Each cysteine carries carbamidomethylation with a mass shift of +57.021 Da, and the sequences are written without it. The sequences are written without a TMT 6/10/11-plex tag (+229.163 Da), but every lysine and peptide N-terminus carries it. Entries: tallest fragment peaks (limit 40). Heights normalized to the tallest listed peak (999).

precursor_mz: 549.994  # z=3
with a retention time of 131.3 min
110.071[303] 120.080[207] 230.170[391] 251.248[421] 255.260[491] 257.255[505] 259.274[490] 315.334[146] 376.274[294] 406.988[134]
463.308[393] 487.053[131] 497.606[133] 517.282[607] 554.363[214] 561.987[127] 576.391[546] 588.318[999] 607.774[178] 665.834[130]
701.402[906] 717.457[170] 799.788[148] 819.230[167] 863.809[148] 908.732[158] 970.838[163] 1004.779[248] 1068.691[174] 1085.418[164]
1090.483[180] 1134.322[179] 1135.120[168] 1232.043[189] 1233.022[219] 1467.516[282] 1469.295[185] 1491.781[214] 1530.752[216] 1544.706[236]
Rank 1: TADAIVNSALSK
Probability correct: 99%
Formula: C66[13C]8H128N16[15N]2O23 | Calculated monoisotopic mass: 1646.9609 Da | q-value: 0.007 | From protein: protein disulfide-isomerase (MGAL_10B043772, A0A8B6FXU3) | Location: 73-84 | Protein's organism: Mytilus galloprovincialis | Residues whose order the peaks leave open: T1-D3, V6-A9
Fragment ions:
whole tag: 230.170
y1: 376.274
y2: 463.308
b3: 517.282
y3: 576.391
b4: 588.318
b5: 701.402

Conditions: Organism(s): Mytilus galloprovincialis. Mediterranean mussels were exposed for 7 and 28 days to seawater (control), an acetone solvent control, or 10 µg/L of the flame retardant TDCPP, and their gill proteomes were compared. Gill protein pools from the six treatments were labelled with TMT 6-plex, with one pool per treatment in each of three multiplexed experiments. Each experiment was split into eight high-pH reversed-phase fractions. The sample: run type: fraction series; material: gills; mixed conditions: control, solvent control (acetone) and TDCPP 10 µg/L at 7 and 28 days; extract: high pH reversed-phase peptide fraction; fraction: fraction 6. The peptides come from proteins digested with trypsin. MS/MS acquired on LTQ Orbitrap Elite.